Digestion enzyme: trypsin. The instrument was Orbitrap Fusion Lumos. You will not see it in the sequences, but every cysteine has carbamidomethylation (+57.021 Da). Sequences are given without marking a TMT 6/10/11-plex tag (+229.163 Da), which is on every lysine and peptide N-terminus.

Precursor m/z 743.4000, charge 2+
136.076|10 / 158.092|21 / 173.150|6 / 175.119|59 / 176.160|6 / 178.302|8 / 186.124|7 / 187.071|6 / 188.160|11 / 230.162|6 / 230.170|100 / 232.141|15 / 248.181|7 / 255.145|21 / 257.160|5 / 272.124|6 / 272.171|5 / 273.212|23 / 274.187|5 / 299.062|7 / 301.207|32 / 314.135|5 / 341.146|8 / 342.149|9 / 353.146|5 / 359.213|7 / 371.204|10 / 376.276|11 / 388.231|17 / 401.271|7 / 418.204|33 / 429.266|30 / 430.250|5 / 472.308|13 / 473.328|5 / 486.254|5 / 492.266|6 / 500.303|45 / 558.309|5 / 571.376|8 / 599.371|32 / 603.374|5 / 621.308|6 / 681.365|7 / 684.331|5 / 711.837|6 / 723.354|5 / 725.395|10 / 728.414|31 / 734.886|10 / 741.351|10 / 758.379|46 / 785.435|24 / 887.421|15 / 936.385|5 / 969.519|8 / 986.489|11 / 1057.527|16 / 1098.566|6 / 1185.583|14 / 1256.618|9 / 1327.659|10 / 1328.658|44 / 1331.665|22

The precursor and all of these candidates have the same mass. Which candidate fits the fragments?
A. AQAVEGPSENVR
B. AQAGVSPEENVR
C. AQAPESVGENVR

A (AQAVEGPSENVR). For the b and y ions, the match counts are 16 for A, 11 for B and 11 for C.

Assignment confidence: 99%
Peaks accounted for: 158.092 -> y1-NH3, 175.119 -> y1, 187.071 -> EG internal, 230.170 -> intact tag, 257.160 -> y2-NH3, 273.212 -> a1, 274.187 -> y2, 301.207 -> b1, 314.135 -> PSE internal, 371.204 -> y3-NH3, 388.231 -> y3, 401.271 -> a2, 429.266 -> b2, 472.308 -> a3, 500.303 -> b3, 571.376 -> a4, 599.371 -> b4, 684.331 -> y6-NH3, 728.414 -> b5, 734.886 -> prec-NH3^2, 741.351 -> y7-NH3, 758.379 -> y7, 785.435 -> b6, 887.421 -> y8, 969.519 -> b8, 986.489 -> y9, 1057.527 -> y10, 1098.566 -> b9, 1185.583 -> y11